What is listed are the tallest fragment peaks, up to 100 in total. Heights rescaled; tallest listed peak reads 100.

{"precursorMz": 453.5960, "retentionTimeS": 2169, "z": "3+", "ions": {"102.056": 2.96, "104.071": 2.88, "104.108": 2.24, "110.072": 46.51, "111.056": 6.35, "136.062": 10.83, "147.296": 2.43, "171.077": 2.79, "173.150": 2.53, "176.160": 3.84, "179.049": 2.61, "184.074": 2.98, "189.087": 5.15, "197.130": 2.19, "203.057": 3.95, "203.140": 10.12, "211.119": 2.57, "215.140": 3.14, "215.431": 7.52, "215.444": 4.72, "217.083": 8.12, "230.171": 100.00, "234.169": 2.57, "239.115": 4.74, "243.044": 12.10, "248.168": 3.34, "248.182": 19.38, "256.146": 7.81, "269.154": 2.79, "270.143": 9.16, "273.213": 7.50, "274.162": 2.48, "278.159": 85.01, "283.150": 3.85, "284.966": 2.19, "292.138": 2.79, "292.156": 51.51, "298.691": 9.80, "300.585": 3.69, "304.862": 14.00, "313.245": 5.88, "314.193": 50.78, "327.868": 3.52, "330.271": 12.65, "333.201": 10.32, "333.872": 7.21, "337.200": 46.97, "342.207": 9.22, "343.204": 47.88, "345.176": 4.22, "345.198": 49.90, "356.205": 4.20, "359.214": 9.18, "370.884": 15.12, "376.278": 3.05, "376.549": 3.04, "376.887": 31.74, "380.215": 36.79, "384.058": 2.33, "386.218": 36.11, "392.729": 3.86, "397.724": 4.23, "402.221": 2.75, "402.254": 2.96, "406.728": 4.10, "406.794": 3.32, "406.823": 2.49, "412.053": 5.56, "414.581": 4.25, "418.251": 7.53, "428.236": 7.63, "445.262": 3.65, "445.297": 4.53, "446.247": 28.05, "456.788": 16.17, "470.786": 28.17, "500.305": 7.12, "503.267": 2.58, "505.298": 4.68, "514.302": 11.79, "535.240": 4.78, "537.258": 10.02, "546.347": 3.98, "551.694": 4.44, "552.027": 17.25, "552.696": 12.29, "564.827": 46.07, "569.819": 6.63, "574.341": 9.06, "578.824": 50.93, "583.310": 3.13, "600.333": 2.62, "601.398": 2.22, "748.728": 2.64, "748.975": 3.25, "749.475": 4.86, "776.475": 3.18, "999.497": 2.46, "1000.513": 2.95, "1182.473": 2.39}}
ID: [TMT6plex]-DTHK[TMT6plex]SEIA
Confidence: 95%
Modified residues: a TMT 6/10/11-plex tag on the N-terminus and a TMT 6/10/11-plex tag on K4
Molecular formula: C53[13C]8H101N13[15N]2O19
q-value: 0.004
From protein: Albumin (ALB, P02769)
Protein positions: 25-32
Specificity: one end was not made by the enzyme
Residues the ladder does not order: I7-A8
Matched peaks:
102.056  imm. E
110.072  imm. H
203.140  y(2)
230.171  tag ion
283.150  b(3)-H2O²⁺
292.156  b(3)²⁺
345.198  b(1)
418.251  a(2)
428.236  b(2)-H2O
446.247  b(2)
470.786  b(4)²⁺
505.298  b(5)-H2O²⁺
514.302  b(5)²⁺
569.819  b(6)-H2O²⁺
574.341  internal K[TMT6plex]SE
578.824  b(6)²⁺
583.310  b(3)
776.475  y(5)

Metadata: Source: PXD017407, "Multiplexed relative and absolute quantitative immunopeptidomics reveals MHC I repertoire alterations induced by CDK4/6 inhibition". Sample from Homo sapiens. MHC class I peptides immunoprecipitated with heavy-labelled hipMHC standards added, size-exclusion filtered, TMT 6-plex labelled, SP3 cleanup; C18 trap and analytical capillary column, Q Exactive HF-X. Sample details: strain: SK-MEL-28; material: cultured cells; extract: MHC class I immunoprecipitated peptides. Peptides were produced with trypsin as the protease. MS/MS fragmentation: HCD.